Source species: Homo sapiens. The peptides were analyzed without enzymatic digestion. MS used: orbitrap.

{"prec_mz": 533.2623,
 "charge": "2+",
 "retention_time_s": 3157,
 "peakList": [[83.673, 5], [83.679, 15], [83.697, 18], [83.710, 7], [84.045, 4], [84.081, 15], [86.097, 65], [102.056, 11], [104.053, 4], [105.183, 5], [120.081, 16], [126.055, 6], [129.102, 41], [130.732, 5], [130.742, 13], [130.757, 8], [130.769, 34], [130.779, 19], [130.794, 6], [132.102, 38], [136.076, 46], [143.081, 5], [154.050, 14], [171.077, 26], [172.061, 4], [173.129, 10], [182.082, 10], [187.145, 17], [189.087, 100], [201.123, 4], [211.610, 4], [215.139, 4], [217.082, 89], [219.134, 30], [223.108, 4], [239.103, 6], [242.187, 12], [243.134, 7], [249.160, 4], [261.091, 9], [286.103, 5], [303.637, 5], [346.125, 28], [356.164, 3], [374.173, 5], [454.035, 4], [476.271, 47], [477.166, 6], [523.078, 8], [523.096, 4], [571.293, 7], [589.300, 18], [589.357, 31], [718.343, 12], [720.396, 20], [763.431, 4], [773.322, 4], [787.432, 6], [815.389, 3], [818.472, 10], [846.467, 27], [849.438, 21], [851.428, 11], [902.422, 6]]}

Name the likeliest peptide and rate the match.
SEEMIKSEL (0.99)

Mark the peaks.
y1 = 132.102 | y4 = 476.271 | y5 = 589.357 | y6 = 720.396 | y7 = 849.438 | b2 = 217.082 | b3 = 346.125 | b4 = 477.166 | b6 = 718.343 | y2-H2O = 243.134 | a2 = 189.087 | internal-IK = 242.187 | internal-EM = 261.091 | internal-EMI-H2O = 356.164 | internal-EMI = 374.173 | immonium E-H2O = 84.045 | immonium K-NH3 = 84.081 | immonium L/I = 86.097 | immonium E = 102.056 | immonium M = 104.053

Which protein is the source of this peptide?
Synergin gamma (SYNRG, Q9UMZ2), residues 1051 to 1059.

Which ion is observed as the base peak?
m/z: 189.087 | Ion: a2 | Description: the first 2 residues (SE), charge 1+, minus CO

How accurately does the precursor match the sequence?
m/z (calc) = 533.2603; error = +3.8 ppm.

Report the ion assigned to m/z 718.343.
The signal at m/z 718.343 corresponds to b6, namely the first 6 residues (SEEMIK), charge 1+.